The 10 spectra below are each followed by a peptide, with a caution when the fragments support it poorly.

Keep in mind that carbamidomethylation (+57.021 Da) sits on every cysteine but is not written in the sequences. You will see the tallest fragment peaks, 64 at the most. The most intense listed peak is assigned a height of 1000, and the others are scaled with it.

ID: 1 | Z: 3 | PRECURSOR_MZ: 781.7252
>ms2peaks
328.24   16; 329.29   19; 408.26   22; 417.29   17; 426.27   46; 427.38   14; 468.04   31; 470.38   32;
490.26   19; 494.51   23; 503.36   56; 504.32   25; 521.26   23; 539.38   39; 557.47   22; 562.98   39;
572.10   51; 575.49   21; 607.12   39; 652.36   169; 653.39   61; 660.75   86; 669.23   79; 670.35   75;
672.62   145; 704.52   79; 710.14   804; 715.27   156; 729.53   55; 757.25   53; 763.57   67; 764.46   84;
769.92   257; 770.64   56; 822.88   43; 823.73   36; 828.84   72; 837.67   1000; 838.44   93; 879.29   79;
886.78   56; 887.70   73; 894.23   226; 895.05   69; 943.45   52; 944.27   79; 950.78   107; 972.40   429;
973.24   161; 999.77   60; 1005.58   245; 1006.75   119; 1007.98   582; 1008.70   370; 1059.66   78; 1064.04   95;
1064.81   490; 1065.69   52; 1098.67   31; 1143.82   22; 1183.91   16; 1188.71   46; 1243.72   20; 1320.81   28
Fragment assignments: 837.67 is y16^2, 1007.98 is y19^2, 1005.58 is y10, 894.23 is y17^2, 652.36 is b6-H2O, 715.27 is y20^3 or y14-H2O^2, 672.62 is y19^3, 1006.75 is y10 13C, 950.78 is y18^2, 660.75 is b12-H2O^2, 764.46 is y7, 503.36 is y10^2, 572.10 is y11^2, 539.38 is b5-H2O, 557.47 is b5, 1243.72 is y12, 329.29 is b3
Candidates:
#1 EAKDLLPEGFTHPGSPNGTFTK - 99%
Monoisotopic mass: 2342.1543 Da
Mass error: -0.2 ppm
Protein match: Isoleucine--tRNA ligase (ileS, A6QG93)
Observed mass: 2342.154 Da

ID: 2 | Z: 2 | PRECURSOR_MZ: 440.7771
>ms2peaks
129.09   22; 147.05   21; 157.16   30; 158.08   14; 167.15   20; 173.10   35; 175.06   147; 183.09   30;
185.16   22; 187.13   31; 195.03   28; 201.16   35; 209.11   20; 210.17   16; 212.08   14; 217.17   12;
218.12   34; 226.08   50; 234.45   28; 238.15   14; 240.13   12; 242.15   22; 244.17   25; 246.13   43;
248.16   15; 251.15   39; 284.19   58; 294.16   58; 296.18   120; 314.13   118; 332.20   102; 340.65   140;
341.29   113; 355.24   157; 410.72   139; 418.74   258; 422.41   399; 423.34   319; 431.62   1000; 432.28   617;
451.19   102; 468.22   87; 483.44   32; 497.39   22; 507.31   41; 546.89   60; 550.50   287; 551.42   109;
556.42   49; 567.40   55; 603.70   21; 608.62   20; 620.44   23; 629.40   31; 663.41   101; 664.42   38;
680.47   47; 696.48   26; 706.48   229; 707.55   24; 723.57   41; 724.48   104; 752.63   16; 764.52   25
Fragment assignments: 431.62 is precursor-H2O^2, 550.50 is b5, 706.48 is b6, 175.06 is y1, 340.65 is y5^2, 296.18 is b3-H2O, 314.13 is b3, 551.42 is b5 13C, 451.19 is y3-NH3, 663.41 is y5-NH3, 468.22 is y3, 567.40 is y4, 680.47 is y5, 664.42 is y5-NH3 13C, 173.10 is a2, 201.16 is b2, 183.09 is b2-H2O, 157.16 is y1-H2O, 764.52 is y6-NH3, 707.55 is b6 13C
Candidates:
#1 VTIVHRR - 65%
#2 something else - 35%
Observed mass: 879.540 Da

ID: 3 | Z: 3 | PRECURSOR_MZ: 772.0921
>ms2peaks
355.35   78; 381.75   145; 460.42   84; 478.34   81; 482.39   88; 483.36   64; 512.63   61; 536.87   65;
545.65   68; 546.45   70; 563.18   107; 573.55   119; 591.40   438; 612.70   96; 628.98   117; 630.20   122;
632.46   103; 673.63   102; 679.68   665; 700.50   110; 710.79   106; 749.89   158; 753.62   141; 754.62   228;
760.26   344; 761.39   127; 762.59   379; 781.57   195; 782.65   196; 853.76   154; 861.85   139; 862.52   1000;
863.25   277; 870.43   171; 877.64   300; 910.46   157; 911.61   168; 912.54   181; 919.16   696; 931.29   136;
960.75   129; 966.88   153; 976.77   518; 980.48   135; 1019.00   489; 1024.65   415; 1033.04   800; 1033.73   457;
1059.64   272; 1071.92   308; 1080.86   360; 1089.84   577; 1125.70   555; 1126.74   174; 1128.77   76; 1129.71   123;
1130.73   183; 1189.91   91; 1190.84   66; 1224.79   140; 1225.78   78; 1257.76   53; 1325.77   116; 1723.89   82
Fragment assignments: no assignments
Candidates: unknown
Observed mass: 2313.254 Da

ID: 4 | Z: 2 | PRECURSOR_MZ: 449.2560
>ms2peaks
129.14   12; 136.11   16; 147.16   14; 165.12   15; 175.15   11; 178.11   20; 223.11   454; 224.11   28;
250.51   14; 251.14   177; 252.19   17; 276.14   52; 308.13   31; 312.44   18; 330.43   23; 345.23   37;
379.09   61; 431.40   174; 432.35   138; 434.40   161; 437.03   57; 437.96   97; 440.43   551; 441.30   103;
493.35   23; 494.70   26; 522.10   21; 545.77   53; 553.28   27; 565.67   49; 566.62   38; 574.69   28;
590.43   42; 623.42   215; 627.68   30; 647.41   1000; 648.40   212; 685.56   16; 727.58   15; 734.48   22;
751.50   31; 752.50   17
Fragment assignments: no assignments
Candidates: unidentified
Observed mass: 896.497 Da

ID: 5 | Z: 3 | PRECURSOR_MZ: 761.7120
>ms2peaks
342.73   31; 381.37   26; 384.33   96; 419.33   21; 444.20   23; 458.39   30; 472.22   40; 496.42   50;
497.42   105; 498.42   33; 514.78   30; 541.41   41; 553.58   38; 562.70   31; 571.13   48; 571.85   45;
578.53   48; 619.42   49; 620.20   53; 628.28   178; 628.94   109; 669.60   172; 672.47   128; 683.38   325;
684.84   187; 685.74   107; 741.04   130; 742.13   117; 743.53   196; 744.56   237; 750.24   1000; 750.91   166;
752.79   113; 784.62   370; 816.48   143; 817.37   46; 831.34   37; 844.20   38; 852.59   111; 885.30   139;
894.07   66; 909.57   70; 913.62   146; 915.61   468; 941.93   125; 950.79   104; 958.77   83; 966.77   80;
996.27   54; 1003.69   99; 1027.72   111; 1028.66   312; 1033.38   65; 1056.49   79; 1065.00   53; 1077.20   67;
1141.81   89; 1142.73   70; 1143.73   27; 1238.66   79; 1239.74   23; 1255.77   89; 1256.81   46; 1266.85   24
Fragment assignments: no assignments
Candidates: unknown
Observed mass: 2282.114 Da

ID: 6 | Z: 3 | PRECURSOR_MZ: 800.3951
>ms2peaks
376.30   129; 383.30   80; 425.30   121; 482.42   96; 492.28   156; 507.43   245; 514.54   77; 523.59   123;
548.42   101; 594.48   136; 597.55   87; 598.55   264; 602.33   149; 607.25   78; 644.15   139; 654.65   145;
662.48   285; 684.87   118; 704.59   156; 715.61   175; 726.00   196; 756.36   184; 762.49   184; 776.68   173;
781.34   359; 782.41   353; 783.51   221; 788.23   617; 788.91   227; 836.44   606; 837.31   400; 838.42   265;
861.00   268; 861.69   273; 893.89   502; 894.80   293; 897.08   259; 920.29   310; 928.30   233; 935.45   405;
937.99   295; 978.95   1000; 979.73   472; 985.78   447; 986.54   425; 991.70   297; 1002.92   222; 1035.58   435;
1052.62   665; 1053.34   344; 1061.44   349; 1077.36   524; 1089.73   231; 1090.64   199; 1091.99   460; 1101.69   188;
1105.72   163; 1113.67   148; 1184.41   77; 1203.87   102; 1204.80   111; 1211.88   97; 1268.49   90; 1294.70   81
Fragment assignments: no assignments
Candidates: no peptide assigned
Observed mass: 2398.163 Da

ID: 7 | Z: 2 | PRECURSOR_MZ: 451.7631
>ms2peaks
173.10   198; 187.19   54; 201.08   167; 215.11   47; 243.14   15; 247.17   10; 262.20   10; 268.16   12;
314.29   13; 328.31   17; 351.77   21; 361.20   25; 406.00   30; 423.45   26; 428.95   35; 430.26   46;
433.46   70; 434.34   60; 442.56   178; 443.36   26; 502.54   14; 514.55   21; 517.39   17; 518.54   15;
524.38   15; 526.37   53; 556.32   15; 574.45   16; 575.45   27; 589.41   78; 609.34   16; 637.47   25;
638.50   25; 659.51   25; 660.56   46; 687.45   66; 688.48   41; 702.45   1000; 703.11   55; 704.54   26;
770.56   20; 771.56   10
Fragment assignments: 702.45 is y6, 173.10 is a2, 442.56 is precursor-H2O^2, 201.08 is b2, 589.41 is y5, 361.20 is y3, 351.77 is y6^2
Candidates:
#1 TVIDLVDK - 70%
#2 something else - 30%
Observed mass: 901.512 Da

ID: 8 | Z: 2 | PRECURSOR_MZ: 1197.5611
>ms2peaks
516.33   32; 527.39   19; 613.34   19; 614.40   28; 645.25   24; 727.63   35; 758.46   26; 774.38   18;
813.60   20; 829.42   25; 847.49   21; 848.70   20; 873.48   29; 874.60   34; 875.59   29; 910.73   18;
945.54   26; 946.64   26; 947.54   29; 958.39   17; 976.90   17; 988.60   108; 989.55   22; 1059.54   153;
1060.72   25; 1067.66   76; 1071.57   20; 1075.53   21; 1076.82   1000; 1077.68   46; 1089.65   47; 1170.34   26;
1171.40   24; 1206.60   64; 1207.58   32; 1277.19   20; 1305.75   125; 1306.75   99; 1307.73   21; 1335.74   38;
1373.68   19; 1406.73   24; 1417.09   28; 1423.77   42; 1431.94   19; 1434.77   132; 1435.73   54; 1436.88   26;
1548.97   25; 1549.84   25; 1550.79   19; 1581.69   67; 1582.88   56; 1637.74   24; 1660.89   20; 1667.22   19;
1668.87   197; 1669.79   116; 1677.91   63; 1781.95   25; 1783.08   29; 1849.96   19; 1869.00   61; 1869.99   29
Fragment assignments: no assignments
Candidates: no peptide assigned
Observed mass: 2393.108 Da

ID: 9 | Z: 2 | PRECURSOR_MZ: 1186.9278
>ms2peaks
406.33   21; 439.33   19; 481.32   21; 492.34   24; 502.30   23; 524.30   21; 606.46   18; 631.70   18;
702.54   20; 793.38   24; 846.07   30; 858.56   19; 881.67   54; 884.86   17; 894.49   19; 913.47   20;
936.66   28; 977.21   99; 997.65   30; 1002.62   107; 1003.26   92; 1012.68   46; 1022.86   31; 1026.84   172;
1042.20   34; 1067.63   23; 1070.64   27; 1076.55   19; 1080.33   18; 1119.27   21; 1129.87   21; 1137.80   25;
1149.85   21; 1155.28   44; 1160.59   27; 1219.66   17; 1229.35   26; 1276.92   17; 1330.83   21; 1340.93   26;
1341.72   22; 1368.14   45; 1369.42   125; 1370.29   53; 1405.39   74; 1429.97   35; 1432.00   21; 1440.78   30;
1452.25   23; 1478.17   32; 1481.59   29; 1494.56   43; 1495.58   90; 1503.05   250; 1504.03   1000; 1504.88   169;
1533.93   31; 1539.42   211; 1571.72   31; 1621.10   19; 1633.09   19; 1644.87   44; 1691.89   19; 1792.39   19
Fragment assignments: no assignments
Candidates: no peptide assigned
Observed mass: 2371.841 Da

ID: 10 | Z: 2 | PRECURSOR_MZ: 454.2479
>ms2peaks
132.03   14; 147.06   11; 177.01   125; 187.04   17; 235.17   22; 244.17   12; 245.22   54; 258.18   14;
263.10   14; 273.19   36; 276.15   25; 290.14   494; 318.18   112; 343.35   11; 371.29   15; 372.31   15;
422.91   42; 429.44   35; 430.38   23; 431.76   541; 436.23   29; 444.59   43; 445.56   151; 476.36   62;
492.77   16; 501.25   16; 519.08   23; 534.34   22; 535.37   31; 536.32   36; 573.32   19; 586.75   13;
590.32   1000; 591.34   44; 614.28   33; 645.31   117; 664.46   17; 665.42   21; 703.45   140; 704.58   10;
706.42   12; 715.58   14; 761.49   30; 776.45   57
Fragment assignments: no assignments
Candidates: no peptide assigned
Observed mass: 906.481 Da

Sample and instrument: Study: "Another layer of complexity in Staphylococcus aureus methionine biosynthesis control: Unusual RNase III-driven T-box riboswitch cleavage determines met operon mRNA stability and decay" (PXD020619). The sample was prepared from Staphylococcus aureus subsp. aureus str. Newman. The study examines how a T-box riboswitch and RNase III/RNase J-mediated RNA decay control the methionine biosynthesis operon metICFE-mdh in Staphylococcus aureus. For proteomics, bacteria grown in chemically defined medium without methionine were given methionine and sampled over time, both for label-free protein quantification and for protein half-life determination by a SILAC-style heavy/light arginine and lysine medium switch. Proteins were subjected to digestion with trypsin. Fragments were measured at unit resolution, so match them within 0.5 m/z.